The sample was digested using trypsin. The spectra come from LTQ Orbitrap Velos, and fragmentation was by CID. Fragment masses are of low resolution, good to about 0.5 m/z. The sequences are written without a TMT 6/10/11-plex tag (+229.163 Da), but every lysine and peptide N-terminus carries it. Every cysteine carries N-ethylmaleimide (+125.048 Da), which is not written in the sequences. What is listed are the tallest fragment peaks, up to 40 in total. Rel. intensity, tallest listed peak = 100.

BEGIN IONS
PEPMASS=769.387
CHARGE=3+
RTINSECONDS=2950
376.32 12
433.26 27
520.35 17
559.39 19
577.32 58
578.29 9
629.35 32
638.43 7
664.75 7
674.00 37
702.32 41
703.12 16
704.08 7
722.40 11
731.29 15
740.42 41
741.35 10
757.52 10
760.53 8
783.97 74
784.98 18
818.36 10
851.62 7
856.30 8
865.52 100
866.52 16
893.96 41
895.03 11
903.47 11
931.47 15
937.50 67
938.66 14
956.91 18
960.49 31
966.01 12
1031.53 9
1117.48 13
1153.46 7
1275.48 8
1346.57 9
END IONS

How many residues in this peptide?
It has 18 residues.

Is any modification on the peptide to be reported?
None.

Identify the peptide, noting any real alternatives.
1) SSCVSLGESAAGYYGSGK [99%]

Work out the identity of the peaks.
376.32: y1; 433.26: y2; 520.35: y3; 559.39: y4-H2O or b8 2+; 577.32: y4; 578.29: y4 M+1; 629.35: b10-H2O 2+; 638.43: b10 2+; 664.75: b11-H2O 2+; 674.00: b11 2+; 702.32: b12 2+; 722.40: y5-H2O; 731.29: b4; 740.42: y5; 741.35: y5 M+1; 783.97: b13 2+; 818.36: b5; 856.30: b14-H2O 2+; 865.52: b14 2+; 893.96: b15 2+; 903.47: y6; 931.47: b6; 937.50: b16 2+; 956.91: b17-H2O 2+; 960.49: y7; 966.01: b17 2+; 1031.53: y8; 1117.48: b8; 1275.48: b10; 1346.57: b11

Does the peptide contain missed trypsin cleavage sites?
None were missed.

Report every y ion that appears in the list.
y1, y2, y3, y4, y5, y6, y7 and y8.

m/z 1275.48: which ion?
Ion b10 is the peak at m/z 1275.48: the first 10 residues (SSCVSLGESA), charge 1+.

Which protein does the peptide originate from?
cGMP-inhibited 3',5'-cyclic phosphodiesterase 3B (Pde3b, Q61409), residues 273 to 290.